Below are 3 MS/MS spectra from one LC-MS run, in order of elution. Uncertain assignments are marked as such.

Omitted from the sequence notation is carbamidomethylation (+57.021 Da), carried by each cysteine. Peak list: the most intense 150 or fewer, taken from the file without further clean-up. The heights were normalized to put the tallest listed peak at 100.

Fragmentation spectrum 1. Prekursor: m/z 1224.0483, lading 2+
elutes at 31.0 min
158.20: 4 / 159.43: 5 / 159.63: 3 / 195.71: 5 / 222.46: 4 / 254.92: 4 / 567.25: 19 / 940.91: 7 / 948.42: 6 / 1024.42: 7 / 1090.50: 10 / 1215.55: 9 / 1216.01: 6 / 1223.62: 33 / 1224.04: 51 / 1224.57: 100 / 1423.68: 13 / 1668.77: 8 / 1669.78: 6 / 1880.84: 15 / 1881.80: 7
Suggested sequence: HGKEDPDNMPHVGGNTWAGGTGGR
Reliability: uncertain
What each peak is: 567.25 -> b5; 1024.42 -> b9; 1090.50 -> y12; 1224.04 -> parent^2+; 1423.68 -> y15; 1668.77 -> y17; 1669.78 -> y17 isotope; 1880.84 -> y19

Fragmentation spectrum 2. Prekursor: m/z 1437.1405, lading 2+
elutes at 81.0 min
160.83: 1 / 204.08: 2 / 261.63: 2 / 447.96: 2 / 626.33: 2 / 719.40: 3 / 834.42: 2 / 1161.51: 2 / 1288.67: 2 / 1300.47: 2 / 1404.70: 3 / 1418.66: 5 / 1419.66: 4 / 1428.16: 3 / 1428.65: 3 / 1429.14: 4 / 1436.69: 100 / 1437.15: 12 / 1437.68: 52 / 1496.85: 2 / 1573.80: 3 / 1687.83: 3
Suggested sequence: SNEHDDCQVTNPSTGHLFDLSSLSGR
Reliability: uncertain
What each peak is: 719.40 -> y7; 834.42 -> y8; 1288.67 -> y12; 1300.47 -> b11; 1428.16 -> parent-H2O^2+; 1428.65 -> parent-H2O^2+ isotope; 1573.80 -> y15; 1687.83 -> y16

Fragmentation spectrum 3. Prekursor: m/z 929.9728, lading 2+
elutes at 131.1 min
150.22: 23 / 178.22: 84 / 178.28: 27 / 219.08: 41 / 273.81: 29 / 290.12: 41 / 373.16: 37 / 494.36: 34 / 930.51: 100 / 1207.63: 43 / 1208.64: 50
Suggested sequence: SMAFLTCCLLKCVKK
Reliability: uncertain
What each peak is: 219.08 -> b2; 290.12 -> b3; 1208.64 -> y9

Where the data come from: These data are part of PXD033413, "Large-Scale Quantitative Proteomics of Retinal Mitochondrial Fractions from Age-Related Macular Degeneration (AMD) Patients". The sample originates from Homo sapiens. Experimental condition: material: retinal pigment epithelium, organelle-enriched fraction; clinical group: no AMD (Minnesota Grading System stage 1). The protease here was trypsin. The spectra were recorded on Orbitrap Fusion Lumos.